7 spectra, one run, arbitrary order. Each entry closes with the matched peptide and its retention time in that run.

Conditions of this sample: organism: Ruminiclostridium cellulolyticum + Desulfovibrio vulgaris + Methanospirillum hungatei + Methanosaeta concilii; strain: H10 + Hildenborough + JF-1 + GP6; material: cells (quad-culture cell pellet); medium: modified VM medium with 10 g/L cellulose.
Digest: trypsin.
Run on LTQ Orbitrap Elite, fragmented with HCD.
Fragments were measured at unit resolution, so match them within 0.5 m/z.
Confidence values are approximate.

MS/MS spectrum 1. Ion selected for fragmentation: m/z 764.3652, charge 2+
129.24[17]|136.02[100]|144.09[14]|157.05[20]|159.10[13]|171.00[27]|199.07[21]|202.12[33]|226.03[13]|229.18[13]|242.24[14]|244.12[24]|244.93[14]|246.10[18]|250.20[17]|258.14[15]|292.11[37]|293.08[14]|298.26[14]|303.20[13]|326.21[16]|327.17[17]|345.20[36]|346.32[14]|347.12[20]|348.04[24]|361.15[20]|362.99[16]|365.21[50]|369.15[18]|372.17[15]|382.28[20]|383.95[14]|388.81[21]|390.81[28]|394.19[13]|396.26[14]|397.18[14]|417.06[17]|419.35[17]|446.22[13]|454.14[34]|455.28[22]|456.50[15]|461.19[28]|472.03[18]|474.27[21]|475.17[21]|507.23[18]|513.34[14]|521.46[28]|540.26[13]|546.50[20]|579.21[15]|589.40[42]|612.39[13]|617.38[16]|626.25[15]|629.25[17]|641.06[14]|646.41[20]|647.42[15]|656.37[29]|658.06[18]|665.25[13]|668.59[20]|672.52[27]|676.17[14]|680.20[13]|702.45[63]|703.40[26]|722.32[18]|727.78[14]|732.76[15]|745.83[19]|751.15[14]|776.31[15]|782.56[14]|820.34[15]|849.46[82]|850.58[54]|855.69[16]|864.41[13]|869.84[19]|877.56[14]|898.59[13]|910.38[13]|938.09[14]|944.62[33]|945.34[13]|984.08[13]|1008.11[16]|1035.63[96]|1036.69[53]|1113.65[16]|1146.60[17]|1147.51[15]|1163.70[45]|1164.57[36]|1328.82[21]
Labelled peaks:
* 136.02 = imm(Y)
* 159.10 = imm(W)
* 202.12 = b2
* 345.20 = y3
* 347.12 = b3-18
* 365.21 = b3
* 474.27 = y4
* 475.17 = b4-18
* 589.40 = y5
* 702.45 = y6
* 703.40 = y6 isotope
* 849.46 = y7
* 850.58 = y7 isotope
* 1035.63 = y8
* 1036.69 = y8 isotope
* 1146.60 = y9-17
* 1147.51 = y9-17 isotope
* 1163.70 = y9
* 1164.57 = y9 isotope
Possible identities:
1) NSYQWFLDEGLR: 99%
Elution time: 50.7 minutes

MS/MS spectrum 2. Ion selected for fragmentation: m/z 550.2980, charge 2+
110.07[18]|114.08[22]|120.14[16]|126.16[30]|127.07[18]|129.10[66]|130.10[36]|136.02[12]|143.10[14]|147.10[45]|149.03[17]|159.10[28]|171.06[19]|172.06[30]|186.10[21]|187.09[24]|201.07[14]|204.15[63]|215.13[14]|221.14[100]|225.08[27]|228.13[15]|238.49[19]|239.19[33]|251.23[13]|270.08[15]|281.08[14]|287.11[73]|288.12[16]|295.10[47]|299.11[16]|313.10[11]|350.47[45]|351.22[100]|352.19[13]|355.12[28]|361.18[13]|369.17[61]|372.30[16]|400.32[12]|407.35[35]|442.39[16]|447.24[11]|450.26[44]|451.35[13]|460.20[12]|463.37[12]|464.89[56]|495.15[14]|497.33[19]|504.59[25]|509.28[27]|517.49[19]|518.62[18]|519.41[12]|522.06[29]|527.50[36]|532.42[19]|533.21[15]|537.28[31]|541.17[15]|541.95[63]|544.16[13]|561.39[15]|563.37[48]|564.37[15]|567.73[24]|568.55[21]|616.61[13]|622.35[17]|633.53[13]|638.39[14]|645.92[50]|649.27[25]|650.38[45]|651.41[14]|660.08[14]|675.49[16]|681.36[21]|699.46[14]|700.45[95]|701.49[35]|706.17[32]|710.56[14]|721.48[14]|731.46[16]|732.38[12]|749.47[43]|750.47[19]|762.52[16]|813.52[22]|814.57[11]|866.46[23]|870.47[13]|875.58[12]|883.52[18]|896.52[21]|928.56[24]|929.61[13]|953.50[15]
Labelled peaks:
* 110.07 = imm(H)
* 120.14 = imm(F)
* 129.10 = y1-18
* 147.10 = y1
* 172.06 = b2
* 186.10 = y2-18
* 187.09 = y2-17
* 204.15 = y2
* 270.08 = b3-17
* 287.11 = b3
* 351.22 = y3
* 352.19 = y3 isotope
* 400.32 = b4
* 407.35 = y7^2
* 450.26 = y4
* 451.35 = y4 isotope
* 464.89 = y8^2
* 537.28 = b5
* 563.37 = y5
* 564.37 = y5 isotope
* 650.38 = b6
* 651.41 = b6 isotope
* 700.45 = y6
* 701.49 = y6 isotope
* 749.47 = b7
* 750.47 = b7 isotope
* 813.52 = y7
* 814.57 = y7 isotope
* 896.52 = b8
* 928.56 = y8
* 929.61 = y8 isotope
* 953.50 = b9
Possible identities:
1) GNDLHLVFGK: 99%
Elution time: 30.3 minutes

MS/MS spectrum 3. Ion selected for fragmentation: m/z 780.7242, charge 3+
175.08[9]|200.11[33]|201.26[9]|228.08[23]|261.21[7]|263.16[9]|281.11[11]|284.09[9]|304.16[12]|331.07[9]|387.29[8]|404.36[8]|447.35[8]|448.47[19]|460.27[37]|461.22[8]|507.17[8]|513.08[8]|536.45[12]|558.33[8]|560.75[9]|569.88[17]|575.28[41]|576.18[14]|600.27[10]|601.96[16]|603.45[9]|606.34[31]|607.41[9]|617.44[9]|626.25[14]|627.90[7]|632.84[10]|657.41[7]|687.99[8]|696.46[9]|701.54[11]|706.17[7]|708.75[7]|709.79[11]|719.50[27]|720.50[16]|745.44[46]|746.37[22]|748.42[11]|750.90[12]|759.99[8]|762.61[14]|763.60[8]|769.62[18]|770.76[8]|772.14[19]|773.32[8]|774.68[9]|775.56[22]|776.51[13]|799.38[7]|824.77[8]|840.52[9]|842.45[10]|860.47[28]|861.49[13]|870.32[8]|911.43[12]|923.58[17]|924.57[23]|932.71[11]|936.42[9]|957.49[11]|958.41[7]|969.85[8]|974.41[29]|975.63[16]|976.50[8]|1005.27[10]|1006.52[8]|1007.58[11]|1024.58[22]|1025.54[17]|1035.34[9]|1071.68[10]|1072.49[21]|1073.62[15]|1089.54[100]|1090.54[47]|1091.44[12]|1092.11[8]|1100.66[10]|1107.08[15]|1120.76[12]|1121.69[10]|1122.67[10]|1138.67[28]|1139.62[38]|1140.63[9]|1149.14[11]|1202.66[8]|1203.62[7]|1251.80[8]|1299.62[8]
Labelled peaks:
* 175.08 = y1
* 200.11 = a2
* 228.08 = b2
* 304.16 = y2
* 460.27 = y4
* 461.22 = y4 isotope
* 507.17 = b5
* 513.08 = b10^2
* 558.33 = y5-17
* 569.88 = b11^2
* 575.28 = y5
* 576.18 = y5 isotope
* 601.96 = y11^2
* 606.34 = b6
* 607.41 = b6 isotope
* 719.50 = b7
* 720.50 = b7 isotope
* 745.44 = y7
* 746.37 = y7 isotope
* 842.45 = y8-18
* 860.47 = y8
* 861.49 = y8 isotope
* 923.58 = b9
* 957.49 = y9-17
* 958.41 = y9-17 isotope
* 969.85 = b19^2
* 974.41 = y9
* 1007.58 = b10-17
* 1024.58 = b10
* 1025.54 = b10 isotope
* 1072.49 = y10-17
* 1073.62 = y10-17 isotope
* 1089.54 = y10
* 1090.54 = y10 isotope
* 1138.67 = b11
* 1202.66 = y11
* 1203.62 = y11 isotope
* 1251.80 = b12
* 1299.62 = y12-17
Possible identities:
1) NLAAHVIGFTNIDNDGLDGVER: 99%
Elution time: 50.5 minutes

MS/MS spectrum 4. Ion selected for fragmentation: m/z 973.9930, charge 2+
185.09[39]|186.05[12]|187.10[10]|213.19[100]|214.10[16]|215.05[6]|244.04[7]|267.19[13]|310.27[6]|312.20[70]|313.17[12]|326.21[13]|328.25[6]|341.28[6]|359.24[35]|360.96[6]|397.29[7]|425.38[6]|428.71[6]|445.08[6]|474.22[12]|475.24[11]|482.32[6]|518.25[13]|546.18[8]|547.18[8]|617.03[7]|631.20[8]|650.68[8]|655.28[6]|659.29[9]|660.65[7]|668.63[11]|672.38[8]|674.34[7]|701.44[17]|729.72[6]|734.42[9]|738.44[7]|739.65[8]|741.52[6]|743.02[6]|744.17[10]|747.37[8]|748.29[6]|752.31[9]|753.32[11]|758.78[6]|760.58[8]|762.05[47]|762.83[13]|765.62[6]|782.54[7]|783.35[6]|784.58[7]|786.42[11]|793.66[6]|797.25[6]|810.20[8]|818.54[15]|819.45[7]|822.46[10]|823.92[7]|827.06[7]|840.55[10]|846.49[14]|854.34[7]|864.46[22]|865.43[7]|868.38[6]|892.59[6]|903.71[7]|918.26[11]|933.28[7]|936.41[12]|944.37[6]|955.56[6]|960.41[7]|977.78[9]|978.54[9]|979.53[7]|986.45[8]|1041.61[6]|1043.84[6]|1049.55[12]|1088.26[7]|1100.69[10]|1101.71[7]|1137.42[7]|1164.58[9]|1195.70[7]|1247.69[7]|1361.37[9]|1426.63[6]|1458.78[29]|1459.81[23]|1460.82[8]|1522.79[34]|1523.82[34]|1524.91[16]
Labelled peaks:
* 185.09 = a2
* 213.19 = b2
* 312.20 = b3
* 341.28 = y3-18
* 359.24 = y3
* 397.29 = a4
* 425.38 = b4
* 474.22 = y4
* 701.44 = y6
* 734.42 = b7-18
* 752.31 = b7
* 762.05 = y13^2
* 818.54 = y14^2
* 846.49 = y7-18
* 864.46 = y7
* 865.43 = y7 isotope
* 960.41 = y8-17
* 1195.70 = y10
* 1522.79 = y13
* 1523.82 = y13 isotope
Possible identities:
1) VIVLPDDM(ox)ALYNIDPDK: 99%
Elution time: 49.8 minutes

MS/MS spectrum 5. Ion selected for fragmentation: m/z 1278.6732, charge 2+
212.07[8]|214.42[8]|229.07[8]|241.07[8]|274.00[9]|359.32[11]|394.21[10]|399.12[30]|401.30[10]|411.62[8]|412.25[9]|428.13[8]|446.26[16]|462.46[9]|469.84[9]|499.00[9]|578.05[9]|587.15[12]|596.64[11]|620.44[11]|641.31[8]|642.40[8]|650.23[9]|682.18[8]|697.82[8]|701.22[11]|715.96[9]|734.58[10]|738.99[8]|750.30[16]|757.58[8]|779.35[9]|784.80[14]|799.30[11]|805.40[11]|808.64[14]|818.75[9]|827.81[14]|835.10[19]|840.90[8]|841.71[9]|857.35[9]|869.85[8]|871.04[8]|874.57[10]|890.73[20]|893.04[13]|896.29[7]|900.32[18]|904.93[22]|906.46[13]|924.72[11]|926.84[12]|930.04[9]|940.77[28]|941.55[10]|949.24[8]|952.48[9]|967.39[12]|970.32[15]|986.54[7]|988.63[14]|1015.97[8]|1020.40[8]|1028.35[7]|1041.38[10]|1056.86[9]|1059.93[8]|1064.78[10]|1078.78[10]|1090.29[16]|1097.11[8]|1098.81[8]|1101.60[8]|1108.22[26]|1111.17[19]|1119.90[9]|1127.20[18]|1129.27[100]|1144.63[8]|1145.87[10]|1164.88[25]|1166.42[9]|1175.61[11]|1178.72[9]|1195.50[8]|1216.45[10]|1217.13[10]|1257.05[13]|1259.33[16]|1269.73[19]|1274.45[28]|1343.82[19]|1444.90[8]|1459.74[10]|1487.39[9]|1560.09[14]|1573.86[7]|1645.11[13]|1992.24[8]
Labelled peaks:
* 212.07 = b2-17
* 229.07 = b2
* 359.32 = y3
* 428.13 = y4-18
* 446.26 = y4
* 641.31 = y6-17
* 799.30 = b8
* 874.57 = y8
* 930.04 = y17^2
* 1101.60 = y10
* 1129.27 = y21^2
* 1164.88 = y22^2
* 1195.50 = b12-18
* 1269.73 = prec-18^2
* 1343.82 = y12
* 1444.90 = y13
* 1573.86 = y14
* 1645.11 = y15
Possible identities:
1) DIAPEGDTLAETNKNLDTIVSVIK: 98%
Elution time: 50.9 minutes

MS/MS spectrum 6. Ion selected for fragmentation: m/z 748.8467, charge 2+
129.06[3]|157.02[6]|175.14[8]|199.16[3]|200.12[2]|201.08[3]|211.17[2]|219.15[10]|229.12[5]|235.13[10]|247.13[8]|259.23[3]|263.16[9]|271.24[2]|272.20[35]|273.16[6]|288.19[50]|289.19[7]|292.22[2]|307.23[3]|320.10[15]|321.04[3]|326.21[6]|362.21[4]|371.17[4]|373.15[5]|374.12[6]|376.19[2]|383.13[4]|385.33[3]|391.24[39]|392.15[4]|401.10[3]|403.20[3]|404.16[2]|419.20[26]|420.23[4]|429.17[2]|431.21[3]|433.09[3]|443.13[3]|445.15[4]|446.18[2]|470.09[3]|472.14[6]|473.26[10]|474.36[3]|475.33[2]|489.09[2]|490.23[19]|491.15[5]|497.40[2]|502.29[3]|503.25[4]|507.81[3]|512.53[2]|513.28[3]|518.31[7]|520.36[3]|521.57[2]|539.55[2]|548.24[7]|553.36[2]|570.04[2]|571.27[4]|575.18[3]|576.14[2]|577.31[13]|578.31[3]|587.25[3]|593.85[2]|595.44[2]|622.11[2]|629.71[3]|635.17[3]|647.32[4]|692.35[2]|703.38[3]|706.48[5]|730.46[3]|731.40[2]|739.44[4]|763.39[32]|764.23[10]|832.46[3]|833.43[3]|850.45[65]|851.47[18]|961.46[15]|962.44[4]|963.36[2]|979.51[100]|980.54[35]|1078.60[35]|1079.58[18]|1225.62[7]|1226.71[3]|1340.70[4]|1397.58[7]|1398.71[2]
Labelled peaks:
* 129.06 = a2
* 175.14 = y1
* 271.24 = y2-17
* 272.20 = b3
* 288.19 = y2
* 385.33 = y3-18
* 391.24 = a4
* 403.20 = y3
* 419.20 = b4
* 420.23 = b4 isotope
* 473.26 = y4-17
* 474.36 = y4-17 isotope
* 490.23 = y4 or y9^2
* 518.31 = b5
* 577.31 = y5
* 578.31 = y5 isotope
* 647.32 = b6
* 763.39 = y7
* 764.23 = y7 isotope
* 832.46 = y8-18
* 850.45 = y8
* 851.47 = y8 isotope
* 961.46 = y9-18
* 979.51 = y9
* 980.54 = y9 isotope
* 1078.60 = y10
* 1079.58 = y10 isotope
* 1225.62 = y11
* 1226.71 = y11 isotope
* 1340.70 = y12
* 1397.58 = y13
* 1398.71 = y13 isotope
Possible identities:
1) VGDFVESGESSDIR: 99%
Elution time: 26.3 minutes

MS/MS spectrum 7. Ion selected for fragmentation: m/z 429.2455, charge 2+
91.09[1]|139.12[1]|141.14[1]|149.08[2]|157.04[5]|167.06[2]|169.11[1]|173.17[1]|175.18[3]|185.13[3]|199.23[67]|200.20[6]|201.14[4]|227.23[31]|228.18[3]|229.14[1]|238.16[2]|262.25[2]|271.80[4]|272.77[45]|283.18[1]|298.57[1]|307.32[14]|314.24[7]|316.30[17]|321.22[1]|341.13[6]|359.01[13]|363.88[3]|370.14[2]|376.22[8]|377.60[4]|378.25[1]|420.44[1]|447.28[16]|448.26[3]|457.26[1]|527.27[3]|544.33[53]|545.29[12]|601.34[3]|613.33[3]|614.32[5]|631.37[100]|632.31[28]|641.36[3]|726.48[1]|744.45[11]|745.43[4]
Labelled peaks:
* 175.18 = y1
* 199.23 = a2
* 227.23 = b2
* 272.77 = y5^2
* 307.32 = y6-18^2
* 314.24 = b3
* 316.30 = y6^2
* 376.22 = y3
* 447.28 = y4
* 448.26 = y4 isotope
* 527.27 = y5-17
* 544.33 = y5
* 545.29 = y5 isotope
* 613.33 = y6-18
* 614.32 = y6-17
* 631.37 = y6
* 632.31 = y6 isotope
* 744.45 = y7
* 745.43 = y7 isotope
Possible identities:
1) LLSPANSR: 99%
Elution time: 11.7 minutes